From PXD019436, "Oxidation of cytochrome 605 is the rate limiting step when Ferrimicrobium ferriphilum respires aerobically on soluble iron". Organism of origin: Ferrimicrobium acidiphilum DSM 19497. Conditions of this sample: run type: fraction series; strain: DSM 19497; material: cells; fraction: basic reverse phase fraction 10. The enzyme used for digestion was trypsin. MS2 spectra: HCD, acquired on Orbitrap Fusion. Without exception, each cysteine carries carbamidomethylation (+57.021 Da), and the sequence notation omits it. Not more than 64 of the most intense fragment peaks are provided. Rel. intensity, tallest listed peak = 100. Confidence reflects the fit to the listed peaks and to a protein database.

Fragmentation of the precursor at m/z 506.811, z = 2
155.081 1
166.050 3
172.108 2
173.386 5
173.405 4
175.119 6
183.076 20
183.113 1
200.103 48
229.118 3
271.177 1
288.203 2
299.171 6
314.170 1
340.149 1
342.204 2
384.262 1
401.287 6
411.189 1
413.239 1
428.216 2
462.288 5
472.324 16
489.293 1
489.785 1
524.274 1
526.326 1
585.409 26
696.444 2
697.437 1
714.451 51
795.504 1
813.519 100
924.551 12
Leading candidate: AQVELALLR, 0.99
Mods: none
Formula: C45H81N13O13
Calculated mass: 1011.6077 Da
Cleavages seen: 7 of 8
Protein: GTPase HflX (hflX, A0A0D8FWB6)
Protein's organism: Ferrimicrobium acidiphilum
Residues the ladder does not order: A1-Q2
Peak assignments:
* 172.108 = a(2)
* 175.119 = y(1)
* 183.076 = b(2)-17
* 200.103 = b(2)
* 229.118 = int(VE)
* 271.177 = a(3)
* 288.203 = y(2)
* 299.171 = b(3)
* 314.170 = int(ELA)
* 342.204 = int(VEL)
* 384.262 = y(3)-17
* 401.287 = y(3)
* 411.189 = b(4)-17
* 413.239 = int(VELA)
* 428.216 = b(4)
* 462.288 = y(8)-18(2+)
* 472.324 = y(4)
* 524.274 = b(5)-17
* 585.409 = y(5)
* 696.444 = y(6)-18
* 714.451 = y(6)
* 795.504 = y(7)-18
* 813.519 = y(7)
* 924.551 = y(8)-17